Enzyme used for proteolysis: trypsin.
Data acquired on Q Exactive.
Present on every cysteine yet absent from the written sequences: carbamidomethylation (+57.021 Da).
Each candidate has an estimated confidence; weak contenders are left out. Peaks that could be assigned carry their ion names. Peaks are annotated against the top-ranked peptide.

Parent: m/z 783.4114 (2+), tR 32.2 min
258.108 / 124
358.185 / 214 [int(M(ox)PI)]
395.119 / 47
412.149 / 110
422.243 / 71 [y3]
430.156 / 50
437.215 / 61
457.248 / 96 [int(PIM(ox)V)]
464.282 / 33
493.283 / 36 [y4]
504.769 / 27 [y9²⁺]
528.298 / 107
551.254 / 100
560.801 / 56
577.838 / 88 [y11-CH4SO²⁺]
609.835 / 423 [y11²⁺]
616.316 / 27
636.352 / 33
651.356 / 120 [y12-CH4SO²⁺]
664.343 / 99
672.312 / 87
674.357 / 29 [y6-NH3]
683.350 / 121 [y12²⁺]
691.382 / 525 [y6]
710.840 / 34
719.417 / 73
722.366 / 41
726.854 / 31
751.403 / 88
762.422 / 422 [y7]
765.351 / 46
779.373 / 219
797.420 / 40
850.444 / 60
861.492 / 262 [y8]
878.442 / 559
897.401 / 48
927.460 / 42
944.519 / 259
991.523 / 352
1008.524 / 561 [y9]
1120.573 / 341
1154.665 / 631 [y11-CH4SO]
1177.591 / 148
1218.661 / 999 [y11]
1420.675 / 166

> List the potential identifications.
{"ISM(ox)PIM(ox)VAPTAFQK": 0.99}

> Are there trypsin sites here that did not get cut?
No.

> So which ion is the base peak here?
The ion y11 gives the peak at m/z 1218.661; it corresponds to the last 11 residues (PIMVAPTAFQK), charge 1+.

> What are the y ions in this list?
y3, y4, y6, y7, y8, y9, y11 and y12.